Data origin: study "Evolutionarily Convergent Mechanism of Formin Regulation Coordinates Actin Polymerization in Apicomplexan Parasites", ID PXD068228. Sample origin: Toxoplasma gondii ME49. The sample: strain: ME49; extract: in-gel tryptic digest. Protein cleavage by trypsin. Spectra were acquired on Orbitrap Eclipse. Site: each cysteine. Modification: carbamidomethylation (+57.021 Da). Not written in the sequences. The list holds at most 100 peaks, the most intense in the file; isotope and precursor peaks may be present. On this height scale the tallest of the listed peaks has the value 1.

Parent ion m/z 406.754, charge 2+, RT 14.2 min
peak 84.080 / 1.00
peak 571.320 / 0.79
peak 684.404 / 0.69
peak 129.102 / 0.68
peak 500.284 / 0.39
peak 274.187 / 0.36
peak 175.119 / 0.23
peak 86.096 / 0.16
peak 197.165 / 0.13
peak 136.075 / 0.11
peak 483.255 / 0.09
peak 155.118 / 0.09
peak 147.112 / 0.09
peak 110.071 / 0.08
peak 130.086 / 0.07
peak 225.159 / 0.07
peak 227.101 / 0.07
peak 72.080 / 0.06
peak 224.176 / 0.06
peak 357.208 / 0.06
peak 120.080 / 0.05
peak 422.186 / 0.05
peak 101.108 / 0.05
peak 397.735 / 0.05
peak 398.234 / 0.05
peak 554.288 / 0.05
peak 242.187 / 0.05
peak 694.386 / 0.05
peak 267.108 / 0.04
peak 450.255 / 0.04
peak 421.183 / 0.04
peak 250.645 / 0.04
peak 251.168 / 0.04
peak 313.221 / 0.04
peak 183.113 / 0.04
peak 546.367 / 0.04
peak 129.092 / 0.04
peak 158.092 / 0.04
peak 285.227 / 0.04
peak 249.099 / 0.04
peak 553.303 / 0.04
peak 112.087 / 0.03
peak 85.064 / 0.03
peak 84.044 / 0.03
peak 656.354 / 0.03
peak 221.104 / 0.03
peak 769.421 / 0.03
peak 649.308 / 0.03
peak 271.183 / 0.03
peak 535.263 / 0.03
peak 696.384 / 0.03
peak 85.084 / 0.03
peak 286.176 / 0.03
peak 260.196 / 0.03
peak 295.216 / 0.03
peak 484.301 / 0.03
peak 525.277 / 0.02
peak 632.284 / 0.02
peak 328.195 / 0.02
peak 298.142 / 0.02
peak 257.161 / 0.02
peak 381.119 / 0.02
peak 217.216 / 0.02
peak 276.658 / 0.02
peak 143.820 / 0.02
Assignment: KLAPEVR
Confidence in the match: confident, 99%
Modifications: none | Molecular formula: C36H65N11O10 | Calculated monoisotopic mass: 811.4916 Da | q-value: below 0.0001 | Protein: Pre-mRNA processing factor PRP3 (TGME49_219790, S8EQT4) | Position in protein: 526-532 | Protein's organism: Toxoplasma gondii | Observed mass: 811.493 Da | Residues whose order the peaks leave open: P4-E5
Marked peaks: y1 (175.119), y2 (274.187), y4 (500.284), y4^2 (250.645), y5 (571.320), y6 (684.404), b2 (242.187), b3 (313.221), y1-NH3 (158.092), y2-NH3 (257.161), y4-NH3 (483.255), y5-NH3 (554.288), b2-H2O (224.176), b2-NH3 (225.159), b3-H2O (295.216), a1 (101.108), a3 (285.227), int. PE (227.101), int. APE (298.142), Imm-V (72.080), Imm-E-H2O (84.044), Imm-K-NH3 (84.080), Imm-L/I (86.096), Imm-R-NH3 (112.087), Imm-K-NH3 13C (85.084)